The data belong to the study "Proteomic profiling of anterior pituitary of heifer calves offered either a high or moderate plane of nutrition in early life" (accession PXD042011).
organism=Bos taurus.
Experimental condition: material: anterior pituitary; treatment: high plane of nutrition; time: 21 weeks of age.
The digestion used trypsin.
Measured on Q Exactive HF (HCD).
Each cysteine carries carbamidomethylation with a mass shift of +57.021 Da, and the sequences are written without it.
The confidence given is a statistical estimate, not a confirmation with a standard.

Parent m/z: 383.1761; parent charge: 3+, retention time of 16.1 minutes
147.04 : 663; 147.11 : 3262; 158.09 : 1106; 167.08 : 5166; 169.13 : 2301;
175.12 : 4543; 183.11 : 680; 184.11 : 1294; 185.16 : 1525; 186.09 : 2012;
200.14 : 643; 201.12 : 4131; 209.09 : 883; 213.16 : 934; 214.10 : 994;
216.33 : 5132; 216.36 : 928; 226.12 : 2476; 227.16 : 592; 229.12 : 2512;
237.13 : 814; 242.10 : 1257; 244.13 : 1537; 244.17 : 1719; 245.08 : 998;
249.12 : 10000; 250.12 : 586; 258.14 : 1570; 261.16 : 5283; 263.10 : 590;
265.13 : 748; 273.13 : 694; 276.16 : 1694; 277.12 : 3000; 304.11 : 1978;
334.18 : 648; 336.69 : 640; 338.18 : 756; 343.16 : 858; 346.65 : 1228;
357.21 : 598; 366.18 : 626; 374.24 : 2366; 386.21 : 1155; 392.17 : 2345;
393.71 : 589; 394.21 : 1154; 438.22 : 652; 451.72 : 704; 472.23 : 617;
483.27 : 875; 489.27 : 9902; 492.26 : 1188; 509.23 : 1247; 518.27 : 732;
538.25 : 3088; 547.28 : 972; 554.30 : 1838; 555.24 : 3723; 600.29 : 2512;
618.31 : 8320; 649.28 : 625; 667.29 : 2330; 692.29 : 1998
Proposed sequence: QMPVHYGCR, good
Chemical formula: C48H74N16O13S2
Precursor mass error: +0.2 ppm
Share of listed intensity explained: 13%
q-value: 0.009
Organism: Bos taurus
Neutral mass: 1146.506 Da
Residues the ladder does not order: Q1-V4, G7-C8
Fragment ions: 175.12: y1 +R | 392.17: y3 +GC | 555.24: y4 +Y | 692.29: y5 +H | 346.65: y5^2 | 158.09: y1-NH3 | 242.10: b2-H2O | 438.22: b4-H2O